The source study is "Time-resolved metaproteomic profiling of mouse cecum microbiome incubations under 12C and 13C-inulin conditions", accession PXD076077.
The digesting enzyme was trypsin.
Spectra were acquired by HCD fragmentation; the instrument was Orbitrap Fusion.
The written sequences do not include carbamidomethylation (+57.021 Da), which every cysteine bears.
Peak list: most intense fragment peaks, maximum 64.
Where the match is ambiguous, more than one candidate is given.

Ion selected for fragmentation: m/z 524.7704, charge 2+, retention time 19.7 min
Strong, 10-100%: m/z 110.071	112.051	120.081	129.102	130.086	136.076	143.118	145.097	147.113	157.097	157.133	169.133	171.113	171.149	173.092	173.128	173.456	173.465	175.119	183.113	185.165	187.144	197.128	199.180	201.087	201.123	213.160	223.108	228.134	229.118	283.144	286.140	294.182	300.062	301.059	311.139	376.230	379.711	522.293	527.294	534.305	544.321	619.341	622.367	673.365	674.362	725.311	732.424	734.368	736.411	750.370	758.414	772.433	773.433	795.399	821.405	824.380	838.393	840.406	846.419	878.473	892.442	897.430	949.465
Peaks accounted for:
mz,ion
147.113,y1 +K
750.370,y6
821.405,y7 +A
892.442,y8 +A
949.465,y9 +G
157.097,b2 +VG
228.134,b3 +A
130.086,y1-NH3
129.102,a2
Likeliest peptide: VGAATEIEMK - 0.99
Chemical formula: C44H77N11O16S; Precursor mass error: -0.8 ppm; Cleavages seen: 5 of 9; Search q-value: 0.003; Order taken from the database: T5-M9